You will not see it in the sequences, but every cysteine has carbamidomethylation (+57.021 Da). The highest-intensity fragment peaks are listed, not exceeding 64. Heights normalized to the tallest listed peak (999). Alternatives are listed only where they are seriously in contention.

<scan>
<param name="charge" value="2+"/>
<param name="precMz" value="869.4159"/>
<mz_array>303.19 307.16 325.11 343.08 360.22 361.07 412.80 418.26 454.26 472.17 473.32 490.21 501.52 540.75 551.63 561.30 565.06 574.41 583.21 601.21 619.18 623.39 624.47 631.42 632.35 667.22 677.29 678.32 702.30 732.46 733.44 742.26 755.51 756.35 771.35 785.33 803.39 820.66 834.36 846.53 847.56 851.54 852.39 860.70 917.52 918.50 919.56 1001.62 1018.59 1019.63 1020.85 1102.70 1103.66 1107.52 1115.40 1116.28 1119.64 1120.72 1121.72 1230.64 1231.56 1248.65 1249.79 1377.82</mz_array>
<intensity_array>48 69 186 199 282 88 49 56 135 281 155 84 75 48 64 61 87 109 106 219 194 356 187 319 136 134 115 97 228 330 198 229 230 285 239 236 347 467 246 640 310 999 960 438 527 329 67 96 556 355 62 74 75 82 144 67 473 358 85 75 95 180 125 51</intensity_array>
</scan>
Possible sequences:
- (fo)-SGSTEETTANTGTIGKR [less likely, 30%]
- S(fo)GSTEETTANTGTIGKR [less likely, 25%]
- SGS(fo)TEETTANTGTIGKR [less likely, 25%]
- SGST(fo)EETTANTGTIGKR [less likely, 10%]
Protein: Transcription initiation factor TFIID subunit 14 (TAF14, P35189); Taxon: Saccharomyces cerevisiae
Fragment matches for the leading candidate: {"303.19": "y2", "343.08": "b4-H2O", "360.22": "y3", "472.17": "b5-H2O", "473.32": "y4", "490.21": "b5", "574.41": "y5", "601.21": "b6-H2O", "619.18": "b6", "631.42": "y6", "632.35": "y6 isotope", "702.30": "b7-H2O", "732.46": "y7", "733.44": "y7 isotope", "846.53": "y8", "847.56": "y8 isotope", "860.70": "prec-H2O(2+)", "917.52": "y9", "918.50": "y9 isotope", "1001.62": "y10-NH3", "1018.59": "y10", "1019.63": "y10 isotope", "1102.70": "y11-NH3", "1107.52": "b11", "1119.64": "y11", "1120.72": "y11 isotope", "1230.64": "y12-H2O", "1231.56": "y12-NH3", "1248.65": "y12", "1249.79": "y12 isotope", "1377.82": "y13"}

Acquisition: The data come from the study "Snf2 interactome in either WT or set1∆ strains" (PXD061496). The sample analysed here came from Saccharomyces cerevisiae. Proteins were digested with trypsin. The mass spectrometer used for acquisition was Orbitrap Fusion. Fragments were measured at unit resolution, so match them within 0.5 m/z.